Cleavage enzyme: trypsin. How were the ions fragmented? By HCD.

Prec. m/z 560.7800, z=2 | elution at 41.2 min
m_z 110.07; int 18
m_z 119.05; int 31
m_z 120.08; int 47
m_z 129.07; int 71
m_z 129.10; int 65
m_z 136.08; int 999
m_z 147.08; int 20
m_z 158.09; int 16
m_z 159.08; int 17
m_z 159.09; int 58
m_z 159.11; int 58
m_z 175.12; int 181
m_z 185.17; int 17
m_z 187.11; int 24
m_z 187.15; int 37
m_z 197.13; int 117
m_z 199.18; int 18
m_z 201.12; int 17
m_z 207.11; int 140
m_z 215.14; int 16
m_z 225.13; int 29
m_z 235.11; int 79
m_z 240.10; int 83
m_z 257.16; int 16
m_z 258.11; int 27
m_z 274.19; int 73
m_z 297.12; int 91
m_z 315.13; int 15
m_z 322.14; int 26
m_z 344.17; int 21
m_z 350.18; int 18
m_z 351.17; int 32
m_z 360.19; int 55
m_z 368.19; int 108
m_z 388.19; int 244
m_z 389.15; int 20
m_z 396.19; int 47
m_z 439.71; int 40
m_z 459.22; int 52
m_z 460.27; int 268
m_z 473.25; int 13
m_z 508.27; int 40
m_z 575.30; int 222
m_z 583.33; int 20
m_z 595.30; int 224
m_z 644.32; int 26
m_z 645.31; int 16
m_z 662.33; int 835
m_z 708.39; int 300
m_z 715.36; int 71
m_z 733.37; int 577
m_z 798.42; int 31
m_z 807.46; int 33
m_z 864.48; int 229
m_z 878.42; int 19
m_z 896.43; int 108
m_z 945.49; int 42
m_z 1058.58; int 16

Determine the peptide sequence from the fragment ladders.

The neutral mass calculated from the precursor m/z 560.7800 and charge 2+ is 1119.545 Da.

Starting from water plus a proton (19.018), the y series reads from the C-terminus:
y1 175.12: +156.10 = R
y2 274.19: +99.07 = V
y3 460.27: +186.08 = W
y4 575.30: +115.03 = D
y5 662.33: +87.03 = S
y6 733.37: +71.04 = A
y7 896.43: +163.06 = Y
From the final y ion to the full peptide (MH+): 224.12 = an unresolved gap

In the b series, reading runs from the N-terminus and begins at a proton (1.007):
b ion 225.13: +224.12 = an unresolved gap
b ion 388.19: +163.06 = Y
b ion 459.22: +71.03 = A

The steps fix (224.12 Da)YASDWVR, where a mass stands for residues that they leave open.

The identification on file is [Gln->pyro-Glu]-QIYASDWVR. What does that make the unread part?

224.12 Da is [Gln->pyro-Glu]-QI, whose residues add up to 224.116.
The whole peptide comes to 1119.535 Da, against 1119.545 measured.

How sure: 99%
Peaks accounted for:
175.12  y1
274.19  y2
460.27  y3
575.30  y4
662.33  y5
733.37  y6
896.43  y7
225.13  b2
388.19  b3
459.22  b4
158.09  y1-NH3
257.16  y2-NH3
644.32  y5-H2O
715.36  y6-H2O
878.42  y7-H2O
439.71  y7-H2O++
207.11  b2-H2O
197.13  a2
360.19  a3
159.08  int(AS)
235.11  int(YA)
322.14  int(YAS)
389.15  int(SDW)
136.08  imm Y
159.09  imm W